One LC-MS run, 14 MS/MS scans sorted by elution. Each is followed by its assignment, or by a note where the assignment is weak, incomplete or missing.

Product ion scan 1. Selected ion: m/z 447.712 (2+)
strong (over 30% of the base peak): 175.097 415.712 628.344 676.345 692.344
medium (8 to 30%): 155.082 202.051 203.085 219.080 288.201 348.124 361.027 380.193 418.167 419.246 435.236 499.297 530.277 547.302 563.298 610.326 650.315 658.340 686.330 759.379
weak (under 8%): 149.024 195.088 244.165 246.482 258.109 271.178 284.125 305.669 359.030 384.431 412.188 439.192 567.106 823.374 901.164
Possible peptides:
* AM[+15.9949]EQMLR (confident)
Modified residues: oxidation on M2
Intensity explained: 46%
Taxon: Arabidopsis thaliana
Interpreted peaks:
  155.082 b2-CH4SO
  219.080 b2
  271.178 y2-NH3
  284.125 b3-CH4SO
  288.201 y2
  348.124 b3
  380.193 y6-CH4SO++
  412.188 y6++
  415.712 parent-CH4SO++
  419.246 y3
  439.192 parent-NH3++
  530.277 y4-NH3
  547.302 y4
  658.340 y5-H2O
  676.345 y5
  759.379 y6-CH4SO
  823.374 y6

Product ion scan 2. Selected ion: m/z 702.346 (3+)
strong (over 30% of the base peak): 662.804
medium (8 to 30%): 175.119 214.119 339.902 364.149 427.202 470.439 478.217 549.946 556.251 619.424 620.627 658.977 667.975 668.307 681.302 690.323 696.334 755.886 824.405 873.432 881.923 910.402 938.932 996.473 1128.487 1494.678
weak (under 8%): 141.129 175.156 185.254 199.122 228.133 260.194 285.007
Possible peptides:
* INNDHLENVTLREEHDR selected as M+1 (probable)
Modified residues: none
Intensity explained: 34%
Interpreted peaks:
  175.119 y1
  228.133 b2
  427.202 y3
  556.251 y4
  690.323 b6-NH3
  696.334 parent-NH3+++
  755.886 y12++
  824.405 y13++
  881.923 y14++
  938.932 y15++

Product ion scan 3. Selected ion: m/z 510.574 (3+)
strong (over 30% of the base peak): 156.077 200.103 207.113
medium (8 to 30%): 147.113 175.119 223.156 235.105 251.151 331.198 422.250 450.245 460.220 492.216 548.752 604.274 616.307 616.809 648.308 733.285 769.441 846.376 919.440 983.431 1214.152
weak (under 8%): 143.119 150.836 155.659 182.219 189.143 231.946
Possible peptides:
* AYAQIHLDDM[+15.9949]TVH (confident)
Modified residues: oxidation on M10
Intensity explained: 79%
Interpreted peaks:
  156.077 y1
  200.103 int AQ
  207.113 a2
  223.156 int IH-CO
  235.105 b2
  251.151 int IH
  450.245 int AQIH
  460.220 y8-CH4SO++
  492.216 y8++
  548.752 y9++
  604.274 y10-NH3++
  616.307 y11-CH4SO++
  616.809 y11-CH4SO++ iso1
  648.308 y11++
  733.285 y6
  846.376 y7
  983.431 y8

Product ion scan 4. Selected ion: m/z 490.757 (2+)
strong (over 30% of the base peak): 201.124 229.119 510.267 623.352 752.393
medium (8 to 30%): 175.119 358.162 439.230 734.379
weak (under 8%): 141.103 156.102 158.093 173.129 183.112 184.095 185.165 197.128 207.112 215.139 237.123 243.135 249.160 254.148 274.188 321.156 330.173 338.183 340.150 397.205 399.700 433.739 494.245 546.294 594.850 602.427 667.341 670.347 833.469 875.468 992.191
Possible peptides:
* DLEIATYR (probable)
* DIEIATYR (unlikely)
Modified residues: none
Intensity explained: 85%
Taxon: Homo sapiens
Interpreted peaks (best match):
  158.093 y1-NH3
  175.119 y1
  201.124 a2
  215.139 int LE-CO
  229.119 b2
  243.135 int LE
  321.156 y2-NH3
  338.183 y2
  340.150 b3-H2O
  358.162 b3
  439.230 y3
  510.267 y4
  623.352 y5
  734.379 y6-H2O
  752.393 y6

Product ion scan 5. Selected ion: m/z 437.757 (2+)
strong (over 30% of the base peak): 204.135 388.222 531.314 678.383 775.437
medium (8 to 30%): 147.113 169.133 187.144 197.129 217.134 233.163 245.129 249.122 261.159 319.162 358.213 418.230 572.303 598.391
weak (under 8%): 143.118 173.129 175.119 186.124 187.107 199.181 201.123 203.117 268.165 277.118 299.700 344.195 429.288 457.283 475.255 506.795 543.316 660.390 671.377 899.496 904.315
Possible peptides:
* VPFIVDGK (confident)
Modified residues: none
Intensity explained: 81%
Interpreted peaks:
  147.113 y1
  169.133 a2
  186.124 y2-H2O
  187.107 y2-NH3
  197.129 b2
  204.135 y2
  217.134 int PF-CO
  233.163 int FI-CO
  245.129 int PF
  261.159 int FI
  319.162 y3
  344.195 b3
  358.213 int PFI
  388.222 y7++
  418.230 y4
  429.288 a4
  457.283 b4
  475.255 int FIVD
  531.314 y5
  671.377 b6
  678.383 y6
  775.437 y7

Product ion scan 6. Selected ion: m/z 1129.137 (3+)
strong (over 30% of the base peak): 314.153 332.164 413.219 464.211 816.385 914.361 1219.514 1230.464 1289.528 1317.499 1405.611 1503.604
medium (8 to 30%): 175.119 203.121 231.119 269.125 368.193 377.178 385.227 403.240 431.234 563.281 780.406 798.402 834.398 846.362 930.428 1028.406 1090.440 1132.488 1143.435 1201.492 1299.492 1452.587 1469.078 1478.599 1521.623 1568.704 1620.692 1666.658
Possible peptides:
* VMTVPGNVSEFDEDQAYSVSSDNPS[+79.9663]SVSSDR (possible)
* VMTVPGNVSEFDEDQAYSVSSDNPSS[+79.9663]VSSDR (possible)
Taxon: Arabidopsis thaliana
Interpreted peaks (best match):
  175.119 y1
  203.121 a2
  231.119 b2
  269.125 int PGN
  314.153 b3-H2O
  332.164 b3
  368.193 int VPGN
  377.178 y3
  403.240 a4
  413.219 b4-H2O
  431.234 b4
  464.211 y4
  563.281 y5
  780.406 b8-H2O
  816.385 y8-H3PO4
  914.361 y8
  930.428 y9-H3PO4
  1028.406 y9
  1132.488 y11-H3PO4
  1143.435 y10
  1219.514 y12-H3PO4
  1230.464 y11
  1299.492 y12-H2O
  1317.499 y12
  1469.078 y27-H2O++
  1503.604 y14
  1666.658 y15

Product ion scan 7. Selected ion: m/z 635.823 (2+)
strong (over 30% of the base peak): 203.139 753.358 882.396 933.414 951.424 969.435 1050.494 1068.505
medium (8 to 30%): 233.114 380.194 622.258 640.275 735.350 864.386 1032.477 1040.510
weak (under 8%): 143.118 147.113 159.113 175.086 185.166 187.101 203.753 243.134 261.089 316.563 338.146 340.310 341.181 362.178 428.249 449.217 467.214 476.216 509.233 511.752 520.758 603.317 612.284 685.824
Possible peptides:
* EMLEHLESVLA (confident)
Modified residues: none
Intensity explained: 77%
Taxon: Arabidopsis thaliana
Interpreted peaks:
  203.139 y2
  243.134 int LE
  261.089 b2
  380.194 int LEH
  476.216 b8-H2O++
  509.233 int EHLE
  612.284 a5
  622.258 b5-H2O
  640.275 b5
  735.350 b6-H2O
  753.358 b6
  864.386 b7-H2O
  882.396 b7
  951.424 b8-H2O
  969.435 b8
  1040.510 a9
  1050.494 b9-H2O
  1068.505 b9

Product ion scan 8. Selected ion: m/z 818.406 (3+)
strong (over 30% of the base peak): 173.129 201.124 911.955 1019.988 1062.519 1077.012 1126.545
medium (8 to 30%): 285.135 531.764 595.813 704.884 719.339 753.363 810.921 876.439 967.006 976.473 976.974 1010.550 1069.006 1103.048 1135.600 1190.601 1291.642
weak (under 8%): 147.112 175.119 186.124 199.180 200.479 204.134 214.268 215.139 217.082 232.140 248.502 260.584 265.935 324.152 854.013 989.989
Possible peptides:
* SLVNSEAMESLTKPFVAEENTR selected as M+1 (confident)
Modified residues: none
Intensity explained: 72%
Interpreted peaks:
  173.129 a2
  175.119 y1
  201.124 b2
  215.139 int LT
  217.082 int SE
  531.764 y9++
  595.813 y10++
  719.339 y6
  810.921 y14++
  876.439 y15++
  911.955 y16++
  976.473 y17++
  976.974 y17++ iso1
  1019.988 y18++
  1062.519 y9
  1077.012 y19++
  1126.545 y20++

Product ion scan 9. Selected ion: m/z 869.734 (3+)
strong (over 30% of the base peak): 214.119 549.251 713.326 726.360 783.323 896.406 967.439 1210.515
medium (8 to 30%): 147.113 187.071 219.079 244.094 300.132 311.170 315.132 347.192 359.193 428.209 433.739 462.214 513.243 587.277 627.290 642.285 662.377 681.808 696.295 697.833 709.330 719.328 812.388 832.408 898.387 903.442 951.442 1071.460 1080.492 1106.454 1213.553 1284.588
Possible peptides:
* VNPW[+15.9949]NVEATGEALNEALSM[+15.9949]SDAEK (likely)
Interpreted peaks:
  147.113 y1
  187.071 int GE
  214.119 b2
  244.094 int NE
  300.132 int PW[+15.9949]
  311.170 b3
  315.132 int NEA
  347.192 y3
  462.214 y4
  513.243 b4
  549.251 y5
  627.290 b5
  642.285 int PW[+15.9949]NVE
  696.295 y6
  697.833 y13++
  709.330 b6-NH3
  713.326 int PW[+15.9949]NVEA
  726.360 b6
  783.323 y7
  832.408 y8-CH4SO
  896.406 y8
  903.442 y9-CH4SO
  967.439 y9
  1210.515 y11
  1213.553 b11
  1284.588 b12

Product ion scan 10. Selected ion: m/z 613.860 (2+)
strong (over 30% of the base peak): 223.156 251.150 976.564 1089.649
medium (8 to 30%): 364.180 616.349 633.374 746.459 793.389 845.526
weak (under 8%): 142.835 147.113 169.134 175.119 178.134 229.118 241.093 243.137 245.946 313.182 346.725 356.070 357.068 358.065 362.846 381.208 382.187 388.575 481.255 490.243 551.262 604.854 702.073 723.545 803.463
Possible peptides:
* HLMVLPTFLR (confident)
Modified residues: none
Intensity explained: 76%
Interpreted peaks:
  175.119 y1
  223.156 a2
  251.150 b2
  364.180 b3-H2O
  382.187 b3
  481.255 b4
  604.854 parent-H2O++
  616.349 y5-NH3
  633.374 y5
  746.459 y6
  845.526 y7
  976.564 y8
  1089.649 y9

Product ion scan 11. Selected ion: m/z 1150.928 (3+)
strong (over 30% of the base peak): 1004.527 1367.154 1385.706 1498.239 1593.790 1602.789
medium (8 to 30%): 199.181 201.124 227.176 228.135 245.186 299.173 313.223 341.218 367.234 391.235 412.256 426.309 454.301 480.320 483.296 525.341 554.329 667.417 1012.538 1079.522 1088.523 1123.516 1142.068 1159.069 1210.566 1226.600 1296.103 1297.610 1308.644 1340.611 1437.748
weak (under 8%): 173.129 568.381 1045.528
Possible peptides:
* LLGGLAAATSSSKPEYQQQSSSLHTQVAFESII selected as M+2 (possible)
Interpreted peaks:
  173.129 int SL-CO
  199.181 a2
  201.124 int SL
  227.176 b2
  228.135 int QV
  245.186 y2
  299.173 int QVA
  313.223 a4
  341.218 b4
  426.309 a5
  454.301 b5
  525.341 b6
  667.417 b8
  1385.706 b27++
  1498.239 y28++
  1593.790 b31-H2O++
  1602.789 b31++

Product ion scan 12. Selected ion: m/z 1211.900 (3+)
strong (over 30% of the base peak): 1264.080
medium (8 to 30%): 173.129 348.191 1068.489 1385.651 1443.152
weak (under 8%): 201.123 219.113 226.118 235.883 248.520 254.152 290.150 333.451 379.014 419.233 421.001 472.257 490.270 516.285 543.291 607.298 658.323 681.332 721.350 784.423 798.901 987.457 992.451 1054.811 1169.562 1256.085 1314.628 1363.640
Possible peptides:
* TVFAAADADGSVPFFWGTDAEGHLVFSDNTEMVK selected as M+2 (probable)
Modified residues: none
Intensity explained: 75%
Taxon: Arabidopsis thaliana
Interpreted peaks:
  173.129 a2
  201.123 b2
  219.113 int FA
  290.150 int FAA
  348.191 b3
  419.233 b4
  472.257 b5-H2O
  490.270 b5
  543.291 b6-H2O
  658.323 b7-H2O
  721.350 y6
  1068.489 y19++
  1169.562 y10
  1264.080 y22++
  1385.651 y25++
  1443.152 y26++

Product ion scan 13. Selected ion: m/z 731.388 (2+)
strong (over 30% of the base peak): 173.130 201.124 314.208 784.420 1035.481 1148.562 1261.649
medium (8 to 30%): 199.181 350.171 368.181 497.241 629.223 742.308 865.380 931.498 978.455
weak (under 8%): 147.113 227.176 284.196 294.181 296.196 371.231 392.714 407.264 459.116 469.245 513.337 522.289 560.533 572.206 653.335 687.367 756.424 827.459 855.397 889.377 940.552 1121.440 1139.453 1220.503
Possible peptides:
* TVLLGID[-18.0106]DMDIFK (possible)
* TVLLGIDD[-18.0106]MDIFK (possible)
Taxon: Arabidopsis thaliana
Interpreted peaks (best match):
  147.113 y1
  173.130 a2
  199.181 int LL-CO
  201.124 b2
  227.176 int LL
  284.196 int LLG
  294.181 y2
  296.196 b3-H2O
  314.208 b3
  407.264 y3
  459.116 int D[-18.0106]DMD
  522.289 y4
  653.335 y5
  865.380 y7
  978.455 y8
  1035.481 y9
  1148.562 y10
  1261.649 y11

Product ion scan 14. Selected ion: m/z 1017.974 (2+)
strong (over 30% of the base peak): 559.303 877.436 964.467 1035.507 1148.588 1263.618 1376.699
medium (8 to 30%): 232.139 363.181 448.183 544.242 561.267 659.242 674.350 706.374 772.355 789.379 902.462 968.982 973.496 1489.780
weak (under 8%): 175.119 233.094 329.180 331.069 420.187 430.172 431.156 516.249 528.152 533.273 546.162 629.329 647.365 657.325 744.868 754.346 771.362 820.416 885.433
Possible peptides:
* S[+79.9663]YTNLLDLASGNFPVMGR (confident)
Modified residues: phosphorylation on S1
Intensity explained: 90%
Taxon: Arabidopsis thaliana
Interpreted peaks:
  175.119 y1
  232.139 y2
  233.094 b2-H3PO4
  329.180 int TNL
  331.069 b2
  363.181 y3
  448.183 b4-H3PO4
  528.152 b4-H2O
  546.162 b4
  559.303 y5
  561.267 b5-H3PO4
  659.242 b5
  674.350 b6-H3PO4
  706.374 y6
  789.379 b7-H3PO4
  820.416 y7
  877.436 y8
  902.462 b8-H3PO4
  964.467 y9
  968.982 parent-H3PO4++
  973.496 b9-H3PO4
  1035.507 y10
  1148.588 y11
  1263.618 y12
  1376.699 y13
  1489.780 y14

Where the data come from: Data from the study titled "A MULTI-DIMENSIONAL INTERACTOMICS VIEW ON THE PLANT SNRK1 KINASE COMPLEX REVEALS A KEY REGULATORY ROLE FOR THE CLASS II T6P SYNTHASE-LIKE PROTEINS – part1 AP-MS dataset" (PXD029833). Organism of origin: Arabidopsis thaliana. GSrhino tag affinity purification on IgG magnetic beads from total protein extracts (some with DSP cross-linking or digitonin, or TAP), on-bead or in-solution Trypsin/Lys-C digestion, label-free LC-MS/MS on LTQ Orbitrap Velos or Q Exactive. Protein digestion was performed with trypsin.